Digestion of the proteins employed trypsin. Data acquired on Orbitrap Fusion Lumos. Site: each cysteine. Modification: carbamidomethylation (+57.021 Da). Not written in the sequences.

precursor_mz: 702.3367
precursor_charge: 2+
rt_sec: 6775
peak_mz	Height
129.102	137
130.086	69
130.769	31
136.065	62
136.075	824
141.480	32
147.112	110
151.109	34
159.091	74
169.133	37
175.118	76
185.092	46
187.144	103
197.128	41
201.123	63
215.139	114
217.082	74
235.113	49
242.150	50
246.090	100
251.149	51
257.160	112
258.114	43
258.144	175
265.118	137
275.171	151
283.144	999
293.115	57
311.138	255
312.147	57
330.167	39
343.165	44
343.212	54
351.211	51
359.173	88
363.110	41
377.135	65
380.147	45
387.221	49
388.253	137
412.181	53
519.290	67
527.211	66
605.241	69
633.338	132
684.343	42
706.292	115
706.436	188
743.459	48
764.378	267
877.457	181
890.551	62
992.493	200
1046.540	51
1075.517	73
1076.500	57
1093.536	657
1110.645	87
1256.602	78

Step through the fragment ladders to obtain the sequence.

For precursor m/z 702.3367 and charge 2+: neutral mass 1402.659 Da.

y series, C-terminal end first, starting from the mass of water plus a proton (19.018):
y1 147.112: +128.094 = K
y2 275.171: +128.059 = Q
y3 388.253: +113.082 = L/I
y4 519.290: +131.037 = M
y5 633.338: +114.048 = N
y6 764.378: +131.040 = M
y7 877.457: +113.079 = L/I
y8 992.493: +115.036 = D
y9 1093.536: +101.043 = T
y10 1256.602: +163.066 = Y
Final y -> MH+: 147.06 = F

b-ion ladder, read starting at the N-terminus, from a single proton (1.007):
b2 311.138: +310.131 = a gap, perhaps F + Y
b3 412.181: +101.043 = T
b4 527.211: +115.030 = D

We match the spectrum to FYTDLMNMIQK, calculated mass 1402.662 Da. The mass differences alone cannot distinguish L from I.

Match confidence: 0.99
Peak annotations: y1 (147.112), y2 (275.171), y3 (388.253), y4 (519.290), y5 (633.338), y6 (764.378), y7 (877.457), y8 (992.493), y9 (1093.536), y10 (1256.602), b2 (311.138), b3 (412.181), b4 (527.211), y1-H2O (129.102), y1-NH3 (130.086), y2-H2O (257.160), y2-NH3 (258.144), y9-H2O (1075.517), y9-NH3 (1076.500), a2 (283.144), internal TD (217.082), internal IQ (242.150), internal MN (246.090), internal YT (265.118), internal TDL (330.167), internal LMN (359.173), internal YTD (380.147), imm(Y) (136.075)